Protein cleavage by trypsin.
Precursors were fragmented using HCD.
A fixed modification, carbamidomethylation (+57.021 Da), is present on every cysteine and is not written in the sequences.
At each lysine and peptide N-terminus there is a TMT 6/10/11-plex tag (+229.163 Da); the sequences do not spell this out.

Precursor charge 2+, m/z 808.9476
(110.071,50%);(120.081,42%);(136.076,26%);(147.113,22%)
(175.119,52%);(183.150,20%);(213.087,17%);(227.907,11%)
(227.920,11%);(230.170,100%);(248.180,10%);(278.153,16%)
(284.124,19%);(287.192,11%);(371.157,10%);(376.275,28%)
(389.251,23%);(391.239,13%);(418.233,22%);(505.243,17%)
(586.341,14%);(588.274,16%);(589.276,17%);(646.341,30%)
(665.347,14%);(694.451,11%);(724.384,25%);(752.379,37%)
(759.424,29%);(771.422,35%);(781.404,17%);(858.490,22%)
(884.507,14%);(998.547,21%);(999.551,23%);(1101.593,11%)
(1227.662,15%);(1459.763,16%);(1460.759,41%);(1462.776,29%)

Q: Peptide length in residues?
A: 13 residues.

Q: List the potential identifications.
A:
#1 GMVELVPASDTLR (very strong, 99%)

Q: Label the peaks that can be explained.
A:
230.17: cleaved tag
175.12: y_1
646.34: b_4
759.42: b_5
389.25: y_3
858.49: b_6
418.23: b_2
287.19: b_1

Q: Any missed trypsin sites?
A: No missed sites.

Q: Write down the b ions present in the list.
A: b1, b2, b4, b5 and b6.

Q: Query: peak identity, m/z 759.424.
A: m/z 759.424 is assigned as b_5, that is, the first 5 residues (GMVEL), charge 1+.